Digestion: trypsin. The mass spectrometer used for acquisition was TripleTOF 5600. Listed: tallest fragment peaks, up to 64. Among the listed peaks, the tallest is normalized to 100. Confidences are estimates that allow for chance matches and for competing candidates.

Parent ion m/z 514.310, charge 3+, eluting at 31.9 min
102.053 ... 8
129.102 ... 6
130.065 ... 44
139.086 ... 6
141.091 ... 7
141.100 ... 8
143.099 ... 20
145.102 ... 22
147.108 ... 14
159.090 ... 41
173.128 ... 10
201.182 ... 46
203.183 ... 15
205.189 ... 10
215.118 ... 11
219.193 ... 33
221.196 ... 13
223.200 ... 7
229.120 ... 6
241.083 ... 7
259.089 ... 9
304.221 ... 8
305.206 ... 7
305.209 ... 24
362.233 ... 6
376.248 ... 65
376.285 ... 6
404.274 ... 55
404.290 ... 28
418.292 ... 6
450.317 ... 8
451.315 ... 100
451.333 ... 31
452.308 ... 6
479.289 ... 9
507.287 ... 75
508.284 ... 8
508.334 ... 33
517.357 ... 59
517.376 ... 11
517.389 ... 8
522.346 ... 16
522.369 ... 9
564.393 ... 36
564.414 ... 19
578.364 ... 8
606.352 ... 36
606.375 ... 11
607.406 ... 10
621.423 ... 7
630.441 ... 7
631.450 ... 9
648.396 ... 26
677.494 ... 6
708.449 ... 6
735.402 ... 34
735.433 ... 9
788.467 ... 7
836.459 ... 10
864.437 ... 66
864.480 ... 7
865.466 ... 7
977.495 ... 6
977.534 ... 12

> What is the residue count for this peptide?
8 amino acid residues.

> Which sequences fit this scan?
(itraq8)-AMVEELLK(itraq8)
ID confidence: 99%

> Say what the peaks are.
  102.053 immonium E
  305.209 cleaved tag
  376.248 b1
  451.315 y1
  479.289 a2
  507.287 b2
  564.393 y2
  578.364 a3
  606.352 b3
  677.494 y3
  735.402 b4
  864.437 b5
  977.534 b6

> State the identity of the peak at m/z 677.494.
The ion y3 gives the peak at m/z 677.494; it corresponds to the last 3 residues (LLK), charge 1+.

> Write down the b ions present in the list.
b1, b2, b3, b4, b5 and b6.